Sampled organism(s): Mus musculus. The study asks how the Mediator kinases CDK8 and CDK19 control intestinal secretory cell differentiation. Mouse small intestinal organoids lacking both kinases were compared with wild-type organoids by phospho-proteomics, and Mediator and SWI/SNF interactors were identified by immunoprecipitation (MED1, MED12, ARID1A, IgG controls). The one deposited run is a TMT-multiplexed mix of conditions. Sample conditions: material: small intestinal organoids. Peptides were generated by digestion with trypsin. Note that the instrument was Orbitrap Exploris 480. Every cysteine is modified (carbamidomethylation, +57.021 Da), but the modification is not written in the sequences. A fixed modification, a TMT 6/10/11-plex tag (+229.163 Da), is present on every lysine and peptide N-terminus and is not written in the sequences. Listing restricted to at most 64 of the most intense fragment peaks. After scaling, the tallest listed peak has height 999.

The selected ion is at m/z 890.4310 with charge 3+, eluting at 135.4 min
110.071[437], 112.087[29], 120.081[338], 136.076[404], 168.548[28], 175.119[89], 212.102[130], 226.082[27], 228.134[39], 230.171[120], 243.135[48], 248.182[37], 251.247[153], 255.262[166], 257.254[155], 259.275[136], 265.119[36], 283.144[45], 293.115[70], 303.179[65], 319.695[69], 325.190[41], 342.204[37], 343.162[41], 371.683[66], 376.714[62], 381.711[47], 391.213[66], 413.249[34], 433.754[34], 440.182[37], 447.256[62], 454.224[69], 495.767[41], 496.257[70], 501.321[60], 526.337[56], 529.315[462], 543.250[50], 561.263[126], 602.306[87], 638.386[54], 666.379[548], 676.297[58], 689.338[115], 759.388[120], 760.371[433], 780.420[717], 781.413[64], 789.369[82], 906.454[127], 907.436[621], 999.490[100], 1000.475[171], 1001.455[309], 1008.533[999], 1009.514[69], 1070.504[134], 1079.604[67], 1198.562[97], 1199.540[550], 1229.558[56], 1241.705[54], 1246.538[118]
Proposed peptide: DQQ(+0.98)SAFYEILNMPNLNEEQR
Confidence in the match: 50%
Alternative assignments: DQ(+0.98)QSAFYEILNMPNLNEEQR, probability 45%
Positional isomers that this scan does not fully resolve.
Protein's organism: Staphylococcus aureus
Observed mass: 2668.271 Da
Fragment annotation (first sequence):
907.436,b6
1199.540,b8
760.371,b5
136.076,immonium Y
120.081,immonium F
1070.504,b7
561.263,y4
230.171,intact tag
689.338,b4
999.490,y8
175.119,y1
602.306,b3
303.179,y2
543.250,y4-H2O
325.190,PNL internal
440.182,FYE internal
112.087,immonium R-NH3